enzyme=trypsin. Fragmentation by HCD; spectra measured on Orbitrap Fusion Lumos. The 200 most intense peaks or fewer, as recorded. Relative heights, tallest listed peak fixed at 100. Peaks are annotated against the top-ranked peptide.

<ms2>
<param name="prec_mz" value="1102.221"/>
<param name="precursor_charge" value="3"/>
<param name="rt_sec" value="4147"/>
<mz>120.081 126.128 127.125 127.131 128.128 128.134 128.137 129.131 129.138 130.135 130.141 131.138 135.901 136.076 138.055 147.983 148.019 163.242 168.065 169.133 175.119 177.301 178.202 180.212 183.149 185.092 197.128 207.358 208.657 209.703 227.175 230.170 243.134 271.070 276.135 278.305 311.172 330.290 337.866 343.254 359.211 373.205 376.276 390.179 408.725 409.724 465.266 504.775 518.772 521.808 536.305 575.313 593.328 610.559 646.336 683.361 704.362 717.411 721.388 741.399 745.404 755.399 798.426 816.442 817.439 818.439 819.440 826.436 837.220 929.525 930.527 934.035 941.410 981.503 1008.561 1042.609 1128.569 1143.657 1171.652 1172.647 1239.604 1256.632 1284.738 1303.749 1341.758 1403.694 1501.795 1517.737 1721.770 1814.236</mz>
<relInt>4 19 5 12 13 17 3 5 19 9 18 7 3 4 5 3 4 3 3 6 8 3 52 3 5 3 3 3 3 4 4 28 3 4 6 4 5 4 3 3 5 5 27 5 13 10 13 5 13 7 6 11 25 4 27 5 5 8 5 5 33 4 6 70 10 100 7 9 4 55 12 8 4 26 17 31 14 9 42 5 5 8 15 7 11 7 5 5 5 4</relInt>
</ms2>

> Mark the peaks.
376.28 y1 +K[+229.1629]; 536.31 y2 +C[+57.0215]; 593.33 y3 +G; 721.39 y4 +Q; 818.44 y5 +P; 981.50 y6 +Y; 1128.57 y7 +F; 1256.63 y8 +Q; 1403.69 y9 +F; 1517.74 y10 +N; 646.34 b5; 745.40 b6 +V; 816.44 b7 +A; 929.53 b8 +L; 1042.61 b9 +L; 1171.65 b10 +E; 1284.74 b11 +L; 1341.76 b12 +G; 1501.80 b13 +C[+57.0215]; 575.31 y3-18; 704.36 y4-17; 1239.60 y8-17; 798.43 b7-18; 717.41 a6; 1143.66 a10; 227.18 internal LL; 243.13 internal LE; 276.14 internal FQ; 390.18 internal NFQ; 120.08 F immonium; 136.08 Y immonium; 230.17 cleaved tag; 126.13 tag reporter; 127.13 tag reporter; 127.13 tag reporter; 128.13 tag reporter; 128.13 tag reporter; 128.14 tag reporter; 129.13 tag reporter; 129.14 tag reporter; 130.14 tag reporter; 130.14 tag reporter; 131.14 tag reporter; 817.44 b7 iso1; 819.44 y5 iso1; 930.53 b8 iso1; 1172.65 b10 iso1

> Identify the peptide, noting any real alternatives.
[+229.1629]-GTSGNVALLELGC[+57.0215]GTGANFQFYPQGC[+57.0215]K[+229.1629]
Match probability: 99%

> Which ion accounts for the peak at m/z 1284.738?
That peak, m/z 1284.738, is b11: the first 11 residues (GTSGNVALLEL), charge 1+.

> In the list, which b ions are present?
b5, b6, b7, b8, b9, b10, b11, b12 and b13.

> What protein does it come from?
Thiol S-methyltransferase TMT1B (Tmt1b, Q9DD20), residues 67 to 93.